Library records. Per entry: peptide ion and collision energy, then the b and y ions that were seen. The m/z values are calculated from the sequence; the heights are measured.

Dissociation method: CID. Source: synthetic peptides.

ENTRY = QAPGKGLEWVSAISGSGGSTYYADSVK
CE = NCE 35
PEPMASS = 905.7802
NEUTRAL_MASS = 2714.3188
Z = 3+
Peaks
{270.150, 24} b6(2+), {297.156, 73} b3, {333.213, 110} y3, {354.177, 40} b4, {391.214, 85} b8(2+), {423.206, 118} y7(2+), {448.240, 211} y4, {473.729, 96} y8(2+), {482.272, 27} b5, {484.253, 64} b9(2+),
{519.277, 150} y5, {539.294, 136} b6, {574.267, 91} y11(2+), {577.304, 107} b11(2+), {612.822, 122} b12(2+), {646.294, 206} y13(2+), {652.378, 120} b7, {669.364, 419} b13(2+), {682.341, 543} y6, {689.810, 326} y14(2+),
{741.391, 376} b15(2+), {746.352, 354} y15(2+), {781.420, 256} b8, {781.870, 256} y16(2+), {784.907, 567} b16(2+), {813.418, 769} b17(2+), {825.386, 394} y17(2+), {841.928, 830} b18(2+), {845.404, 515} y7, {885.444, 746} b19(2+),
{935.968, 359} b20(2+), {946.452, 480} y8, {967.500, 126} b9, {967.960, 154} y19(2+), {1017.500, 484} b21(2+), {1032.481, 168} y20(2+), {1033.484, 518} y9, {1066.568, 270} b10, {1089.023, 110} y21(2+), {1090.505, 999} y10,
{1099.032, 392} b22(2+), {1117.534, 126} y22(2+), {1134.550, 422} b23(2+), {1147.527, 726} y11, {1181.582, 128} y23(2+), {1192.064, 356} b24(2+), {1224.637, 66} b12, {1234.559, 393} y12, {1235.580, 457} b25(2+), {1258.619, 369} y25(2+),
{1285.114, 359} b26(2+), {1291.580, 580} y13, {1337.721, 113} b13, {1378.612, 639} y14, {1424.753, 39} b14, {1481.775, 37} b15, {1491.696, 84} y15, {1562.733, 12} y16, {1568.807, 56} b16, {1649.765, 21} y17,
{1870.929, 18} b20

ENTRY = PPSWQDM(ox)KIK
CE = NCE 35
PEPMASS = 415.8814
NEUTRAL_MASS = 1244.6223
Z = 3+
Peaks
{147.113, 80} y1, {195.113, 24} b2, {260.197, 76} y2, {268.167, 523} y4(2+), {282.145, 18} b3, {325.681, 62} y5(2+), {468.224, 109} b4, {482.750, 34} y7(2+), {493.724, 21} b8(2+), {526.266, 173} y8(2+),
{535.327, 107} y4, {550.266, 358} b9(2+), {574.792, 999} y9(2+), {596.283, 59} b5, {650.354, 214} y5, {711.310, 383} b6, {778.413, 21} y6, {858.345, 27} b7, {964.492, 8} y7, {986.440, 27} b8,
{1051.524, 3} y8

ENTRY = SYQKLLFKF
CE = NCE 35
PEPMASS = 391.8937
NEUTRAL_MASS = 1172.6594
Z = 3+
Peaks
{147.594, 1} y2(2+), {166.086, 73} y1, {221.128, 8} y3(2+), {251.103, 137} b2, {254.132, 17} b4(2+), {277.670, 74} y4(2+), {294.181, 19} y2, {310.674, 54} b5(2+), {334.213, 40} y5(2+), {367.216, 99} b6(2+),
{379.161, 15} b3, {398.260, 18} y6(2+), {440.750, 5} b7(2+), {441.250, 221} y3, {462.289, 999} y7(2+), {507.256, 35} b4, {543.821, 110} y8(2+), {554.334, 144} y4, {620.340, 56} b5, {667.418, 8} y5,
{733.424, 2} b6, {880.493, 2} b7

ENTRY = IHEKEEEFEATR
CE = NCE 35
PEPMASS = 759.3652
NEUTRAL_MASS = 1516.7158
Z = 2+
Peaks
{251.150, 290} b2, {276.167, 28} y2, {347.204, 143} y3, {380.193, 330} b3, {441.204, 38} y7(2+), {448.211, 14} b7(2+), {476.246, 70} y4, {508.288, 115} b4, {521.746, 2} b8(2+), {569.772, 132} y9(2+),
{586.267, 50} b9(2+), {623.315, 236} y5, {634.294, 140} y10(2+), {637.330, 138} b5, {672.309, 62} b11(2+), {702.823, 999} y11(2+), {752.357, 121} y6, {766.373, 26} b6, {881.400, 432} y7, {895.416, 187} b7,
{1010.443, 622} y8, {1042.484, 57} b8, {1138.537, 639} y9, {1171.527, 82} b9, {1242.564, 50} b10, {1267.580, 946} y10, {1343.611, 71} b11, {1404.639, 12} y11

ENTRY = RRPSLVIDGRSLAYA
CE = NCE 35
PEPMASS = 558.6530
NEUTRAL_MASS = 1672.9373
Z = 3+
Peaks
{157.108, 1} b2(2+), {249.151, 35} b4(2+), {253.118, 75} y2, {305.693, 47} b5(2+), {313.210, 37} b2, {324.155, 11} y3, {355.227, 106} b6(2+), {369.201, 23} y7(2+), {410.262, 34} b3, {411.769, 74} b7(2+),
{437.239, 44} y4, {469.283, 999} b8(2+), {483.256, 41} y9(2+), {497.294, 36} b4, {524.271, 63} y5, {589.332, 28} y11(2+), {610.378, 80} b5, {619.360, 49} b11(2+), {680.373, 52} y6, {681.375, 111} y13(2+),
{709.447, 57} b6, {711.420, 131} b13(2+), {737.394, 379} y7, {759.425, 22} y14(2+), {792.952, 73} b14(2+), {822.531, 9} b7, {852.421, 112} y8, {937.558, 8} b8, {965.505, 76} y9, {994.579, 4} b9,
{1064.573, 21} y10, {1150.680, 1} b10, {1177.658, 6} y11, {1264.690, 1} y12, {1361.742, 15} y13

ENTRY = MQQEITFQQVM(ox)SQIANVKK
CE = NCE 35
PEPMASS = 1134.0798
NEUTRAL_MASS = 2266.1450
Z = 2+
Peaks
{388.165, 121} b3, {488.319, 202} y4, {517.208, 346} b4, {517.787, 74} y9(2+), {559.356, 578} y5, {567.321, 57} y10(2+), {630.292, 304} b5, {631.350, 93} y11(2+), {672.440, 309} y6, {695.380, 111} y12(2+),
{731.339, 130} b6, {800.499, 98} y7, {819.438, 139} y14(2+), {875.980, 320} y15(2+), {878.408, 447} b7, {887.531, 648} y8, {940.501, 400} y16(2+), {1004.530, 516} y17(2+), {1006.466, 510} b8, {1034.566, 881} y9,
{1061.027, 323} b18(2+), {1068.560, 526} y18(2+), {1233.593, 313} b10, {1261.693, 871} y11, {1380.629, 158} b11, {1389.752, 826} y12, {1467.661, 15} b12, {1536.820, 814} y13, {1595.719, 210} b13, {1637.868, 999} y14,
{1708.803, 350} b14, {1750.952, 241} y15, {1779.840, 76} b15, {1879.995, 116} y16, {1893.883, 145} b16, {1992.952, 179} b17

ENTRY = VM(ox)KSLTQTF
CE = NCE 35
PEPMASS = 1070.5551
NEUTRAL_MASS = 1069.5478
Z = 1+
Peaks
{375.206, 53} b3, {395.193, 34} y3, {462.238, 81} b4, {496.240, 53} y4, {575.322, 310} b5, {609.324, 28} y5, {676.370, 411} b6, {696.356, 79} y6, {804.428, 752} b7, {824.451, 999} y7,
{905.476, 825} b8, {971.487, 156} y8

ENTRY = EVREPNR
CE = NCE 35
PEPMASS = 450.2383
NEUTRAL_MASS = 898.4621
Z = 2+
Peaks
{175.119, 111} y1, {229.118, 30} b2, {257.635, 37} b4(2+), {258.132, 18} y4(2+), {289.162, 10} y2, {306.161, 9} b5(2+), {336.183, 45} y5(2+), {363.182, 65} b6(2+), {385.717, 999} y6(2+), {386.215, 999} y3,
{514.262, 88} b4, {515.257, 94} y4, {611.315, 24} b5, {671.358, 13} y5, {725.358, 73} b6, {770.427, 10} y6

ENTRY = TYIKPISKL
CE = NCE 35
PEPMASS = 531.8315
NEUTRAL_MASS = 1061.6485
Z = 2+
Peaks
{260.197, 74} y2, {265.118, 800} b2, {279.186, 2} y5(2+), {302.179, 1} b5(2+), {343.234, 41} y6(2+), {347.229, 107} y3, {378.202, 215} b3, {399.776, 226} y7(2+), {402.237, 5} b7(2+), {460.313, 21} y4,
{466.284, 267} b8(2+), {481.308, 152} y8(2+), {506.297, 25} b4, {557.366, 613} y5, {603.350, 7} b5, {685.461, 569} y6, {716.434, 186} b6, {798.545, 999} y7, {803.466, 247} b7, {931.561, 77} b8,
{961.608, 8} y8

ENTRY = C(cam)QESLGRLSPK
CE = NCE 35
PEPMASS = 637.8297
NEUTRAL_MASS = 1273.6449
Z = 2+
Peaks
{244.166, 293} y2, {289.096, 145} b2, {329.206, 33} y6(2+), {331.198, 100} y3, {416.193, 45} b7(2+), {418.139, 182} b3, {429.264, 55} y8(2+), {444.282, 72} y4, {505.171, 99} b4, {516.251, 123} b9(2+),
{557.814, 108} y10(2+), {564.777, 314} b10(2+), {600.383, 185} y5, {618.255, 139} b5, {657.404, 309} y6, {675.277, 49} b6, {770.488, 156} y7, {831.378, 151} b7, {857.520, 362} y8, {944.462, 228} b8,
{986.563, 389} y9, {1031.494, 999} b9, {1114.621, 9} y10, {1128.547, 185} b10

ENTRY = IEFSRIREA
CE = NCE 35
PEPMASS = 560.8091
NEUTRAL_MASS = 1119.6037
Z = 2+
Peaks
{219.098, 11} y2, {243.134, 147} b2, {317.171, 6} b5(2+), {322.696, 4} y5(2+), {366.212, 27} y6(2+), {375.199, 50} y3, {390.202, 13} b3, {439.746, 999} y7(2+), {451.764, 323} b7(2+), {477.234, 8} b4,
{488.283, 123} y4, {504.267, 49} y8(2+), {516.285, 437} b8(2+), {633.336, 79} b5, {644.384, 19} y5, {731.416, 10} y6, {746.420, 26} b6, {878.484, 23} y7, {902.521, 29} b7, {1007.527, 2} y8